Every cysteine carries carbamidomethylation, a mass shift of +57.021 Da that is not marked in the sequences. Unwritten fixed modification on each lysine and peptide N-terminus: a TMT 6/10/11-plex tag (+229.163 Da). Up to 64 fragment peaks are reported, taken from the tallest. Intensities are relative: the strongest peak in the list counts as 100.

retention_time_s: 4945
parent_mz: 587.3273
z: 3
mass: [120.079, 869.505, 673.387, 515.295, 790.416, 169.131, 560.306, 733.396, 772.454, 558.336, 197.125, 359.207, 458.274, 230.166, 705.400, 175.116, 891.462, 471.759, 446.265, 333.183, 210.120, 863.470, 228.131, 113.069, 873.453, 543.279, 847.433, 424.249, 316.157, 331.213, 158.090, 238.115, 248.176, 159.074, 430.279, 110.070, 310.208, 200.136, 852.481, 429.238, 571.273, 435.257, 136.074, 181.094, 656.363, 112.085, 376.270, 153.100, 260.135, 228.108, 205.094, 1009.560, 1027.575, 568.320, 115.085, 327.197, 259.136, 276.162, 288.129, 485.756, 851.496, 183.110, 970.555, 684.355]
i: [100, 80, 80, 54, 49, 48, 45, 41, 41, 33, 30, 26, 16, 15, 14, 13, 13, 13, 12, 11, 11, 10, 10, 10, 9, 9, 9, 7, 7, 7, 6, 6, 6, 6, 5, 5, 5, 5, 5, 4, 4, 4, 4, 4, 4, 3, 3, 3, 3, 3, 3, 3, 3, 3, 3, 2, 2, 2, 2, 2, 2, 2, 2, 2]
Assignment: EVGAFGTPVINLGTR - 99%
PTMs: only the fixed ones | Chemical formula: C76[13C]4H131N20[15N]O23 | Precursor error: -13.1 ppm | Bond coverage: 13 of 14 | Neutral mass: 1758.960 Da | Order not shown by the fragments: A4-F5
Peak identities:
- 112.085: imm R-NH3
- 120.079: imm F
- 158.090: y1-NH3
- 159.074: internal GT
- 169.131: internal PV-CO
- 175.116: y1
- 197.125: internal PV
- 200.136: internal IN-CO
- 205.094: internal FG
- 228.131: internal IN
- 230.166: whole tag
- 259.136: y2-NH3
- 276.162: y2
- 310.208: internal PVI
- 316.157: y3-NH3
- 327.197: internal VIN
- 331.213: a1
- 333.183: y3
- 359.207: b1
- 424.249: internal PVIN
- 429.238: y4-NH3
- 430.279: a2
- 435.257: y8(2+)
- 446.265: y4
- 458.274: b2
- 515.295: b3
- 543.279: y5-NH3
- 560.306: y5
- 568.320: b4-H2O
- 656.363: y6-NH3
- 673.387: y6
- 705.400: a5
- 733.396: b5
- 772.454: y7
- 790.416: b6
- 851.496: y8-H2O
- 852.481: y8-NH3
- 863.470: a7
- 869.505: y8
- 873.453: b7-H2O
- 891.462: b7
- 970.555: y9
- 1009.560: y10-H2O
- 1027.575: y10

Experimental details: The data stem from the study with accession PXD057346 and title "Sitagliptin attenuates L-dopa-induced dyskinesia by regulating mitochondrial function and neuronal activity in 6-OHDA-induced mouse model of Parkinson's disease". The sample comes from Mus musculus. Conditions of this sample: run type: fraction series; material: striatum; mixed conditions: vehicle + L-dopa and sitagliptin + L-dopa; fraction: fraction 09. The proteins were cleaved with trypsin. Mass spectrometer: Orbitrap Exploris 240. Fragmentation method: HCD.